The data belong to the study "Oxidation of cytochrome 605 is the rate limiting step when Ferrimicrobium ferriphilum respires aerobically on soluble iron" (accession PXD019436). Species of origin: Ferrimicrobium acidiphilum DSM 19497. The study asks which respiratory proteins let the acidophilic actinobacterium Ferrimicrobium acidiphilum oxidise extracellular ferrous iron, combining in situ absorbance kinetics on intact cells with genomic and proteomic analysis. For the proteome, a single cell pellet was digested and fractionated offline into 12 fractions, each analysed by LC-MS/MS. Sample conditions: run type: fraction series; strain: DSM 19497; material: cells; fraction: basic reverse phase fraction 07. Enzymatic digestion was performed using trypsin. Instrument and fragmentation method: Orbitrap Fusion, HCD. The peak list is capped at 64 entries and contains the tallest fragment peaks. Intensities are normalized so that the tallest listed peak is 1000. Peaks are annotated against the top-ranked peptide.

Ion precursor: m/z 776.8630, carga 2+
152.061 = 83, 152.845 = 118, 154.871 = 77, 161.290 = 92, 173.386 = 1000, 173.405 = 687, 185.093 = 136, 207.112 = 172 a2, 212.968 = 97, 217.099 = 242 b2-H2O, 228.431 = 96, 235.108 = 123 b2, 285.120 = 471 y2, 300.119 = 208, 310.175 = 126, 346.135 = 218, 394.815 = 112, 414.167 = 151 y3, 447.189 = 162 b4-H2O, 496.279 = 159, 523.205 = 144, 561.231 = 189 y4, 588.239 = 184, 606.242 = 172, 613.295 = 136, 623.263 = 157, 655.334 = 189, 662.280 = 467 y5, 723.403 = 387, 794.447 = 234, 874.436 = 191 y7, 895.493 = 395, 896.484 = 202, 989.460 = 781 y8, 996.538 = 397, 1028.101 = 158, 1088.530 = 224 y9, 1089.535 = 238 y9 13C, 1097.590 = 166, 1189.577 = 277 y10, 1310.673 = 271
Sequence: FSETVDVITFEHE
Assignment confidence: 99%
Modifications: none | Calculated mass: 1551.7093 Da | Precursor error: +1.4 ppm | Explained intensity: 37% | Bond coverage: 9 of 12 | Protein match: N5-carboxyaminoimidazole ribonucleotide synthase (purK, A0A0D8FUI0) | Protein positions: 59-71 | Specificity: one end was not made by the enzyme